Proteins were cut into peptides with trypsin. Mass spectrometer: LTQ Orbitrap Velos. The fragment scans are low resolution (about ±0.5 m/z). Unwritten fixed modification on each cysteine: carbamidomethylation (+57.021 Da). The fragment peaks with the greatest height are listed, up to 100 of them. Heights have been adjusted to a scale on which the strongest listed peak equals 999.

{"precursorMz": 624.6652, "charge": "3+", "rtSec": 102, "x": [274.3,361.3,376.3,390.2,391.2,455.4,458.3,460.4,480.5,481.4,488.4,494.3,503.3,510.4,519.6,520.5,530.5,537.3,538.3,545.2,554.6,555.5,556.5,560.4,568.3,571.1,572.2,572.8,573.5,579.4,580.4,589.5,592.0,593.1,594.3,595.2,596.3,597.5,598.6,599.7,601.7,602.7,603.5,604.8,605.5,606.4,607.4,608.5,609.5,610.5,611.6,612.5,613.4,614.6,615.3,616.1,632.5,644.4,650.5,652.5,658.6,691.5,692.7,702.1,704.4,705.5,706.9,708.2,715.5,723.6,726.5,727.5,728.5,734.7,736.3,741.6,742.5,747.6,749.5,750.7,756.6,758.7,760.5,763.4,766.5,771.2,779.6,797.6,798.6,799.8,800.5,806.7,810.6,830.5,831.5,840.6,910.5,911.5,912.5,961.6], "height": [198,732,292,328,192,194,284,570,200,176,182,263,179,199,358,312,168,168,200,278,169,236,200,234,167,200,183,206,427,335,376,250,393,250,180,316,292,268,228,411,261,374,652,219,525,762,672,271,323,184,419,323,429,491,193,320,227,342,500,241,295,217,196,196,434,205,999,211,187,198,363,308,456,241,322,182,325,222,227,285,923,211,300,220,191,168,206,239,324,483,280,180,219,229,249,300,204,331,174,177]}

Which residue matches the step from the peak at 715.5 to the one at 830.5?
That is a gap of 115.0, so it matches aspartate (D) (residue mass 115.0).

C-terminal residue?
Residue: arginine (R).

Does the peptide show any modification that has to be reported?
No, none.

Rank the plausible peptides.
QLEALADGIMDAALVSVR
Estimated confidence: 0.99

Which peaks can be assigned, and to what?
274.3 y2; 361.3 y3; 460.4 y4; 573.5 y5; 644.4 y6; 715.5 y7; 830.5 y8; 961.6 y9; 911.5 b9; 579.4 b11^2; 650.5 b13^2; 706.9 b14^2; 756.6 b15^2; 537.3 b5-H2O; 912.5 b9+i

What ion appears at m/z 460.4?
What appears at m/z 460.4 is y4, namely the last 4 residues (VSVR), charge 1+.